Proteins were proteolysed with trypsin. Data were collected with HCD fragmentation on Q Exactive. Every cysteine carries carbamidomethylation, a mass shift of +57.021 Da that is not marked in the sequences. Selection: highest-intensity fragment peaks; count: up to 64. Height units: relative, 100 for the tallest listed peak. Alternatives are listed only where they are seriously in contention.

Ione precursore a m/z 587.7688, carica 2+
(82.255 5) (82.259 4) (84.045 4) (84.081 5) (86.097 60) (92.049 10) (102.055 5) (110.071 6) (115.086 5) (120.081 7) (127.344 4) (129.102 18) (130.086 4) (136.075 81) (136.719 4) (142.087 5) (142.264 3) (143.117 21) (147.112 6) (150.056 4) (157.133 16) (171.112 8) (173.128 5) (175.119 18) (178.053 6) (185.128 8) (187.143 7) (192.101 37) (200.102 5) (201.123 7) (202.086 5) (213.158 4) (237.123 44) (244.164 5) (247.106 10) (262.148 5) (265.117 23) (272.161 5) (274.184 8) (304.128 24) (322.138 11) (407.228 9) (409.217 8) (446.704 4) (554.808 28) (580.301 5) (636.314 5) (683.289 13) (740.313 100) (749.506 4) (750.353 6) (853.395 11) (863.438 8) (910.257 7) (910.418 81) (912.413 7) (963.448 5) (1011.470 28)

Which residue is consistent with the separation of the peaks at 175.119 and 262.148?
The spacing comes out at 87.029. That corresponds to serine (S), residue mass 87.032.

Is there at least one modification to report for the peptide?
No modification to report.

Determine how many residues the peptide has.
Peptide length = 10 residues.

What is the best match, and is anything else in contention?
- YTGIGNCFSR [0.99]

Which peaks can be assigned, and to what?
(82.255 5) [unknown] (82.259 4) [unknown] (84.045 4) [unknown] (84.081 5) [unknown] (86.097 60) [imm(L/I)] (92.049 10) [unknown] (102.055 5) [unknown] (110.071 6) [unknown] (115.086 5) [unknown] (120.081 7) [imm(F)] (127.344 4) [unknown] (129.102 18) [unknown] (130.086 4) [unknown] (136.075 81) [imm(Y)] (136.719 4) [unknown] (142.087 5) [unknown] (142.264 3) [unknown] (143.117 21) [internal-GI-CO] (147.112 6) [unknown] (150.056 4) [unknown] (157.133 16) [unknown] (171.112 8) [internal-GI] (173.128 5) [unknown] (175.119 18) [y1] (178.053 6) [unknown] (185.128 8) [unknown] (187.143 7) [unknown] (192.101 37) [unknown] (200.102 5) [unknown] (201.123 7) [unknown] (202.086 5) [unknown] (213.158 4) [unknown] (237.123 44) [a2] (244.164 5) [unknown] (247.106 10) [b2-H2O] (262.148 5) [y2] (265.117 23) [b2] (272.161 5) [internal-TGI] (274.184 8) [unknown] (304.128 24) [b3-H2O] (322.138 11) [b3] (407.228 9) [unknown] (409.217 8) [y3] (446.704 4) [y8-H2O^2] (554.808 28) [unknown] (580.301 5) [unknown] (636.314 5) [unknown] (683.289 13) [y5] (740.313 100) [y6] (749.506 4) [unknown] (750.353 6) [unknown] (853.395 11) [y7] (863.438 8) [unknown] (910.257 7) [unknown] (910.418 81) [y8] (912.413 7) [unknown] (963.448 5) [unknown] (1011.470 28) [y9]

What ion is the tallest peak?
That's y6 at m/z 740.313, in other words the last 6 residues (GNCFSR), charge 1+.

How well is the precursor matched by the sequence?
Using the theoretical m/z of 587.7691, one obtains an error of -0.5 ppm.

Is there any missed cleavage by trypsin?
No site was missed.

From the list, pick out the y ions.
y1, y2, y3, y5, y6, y7, y8 and y9.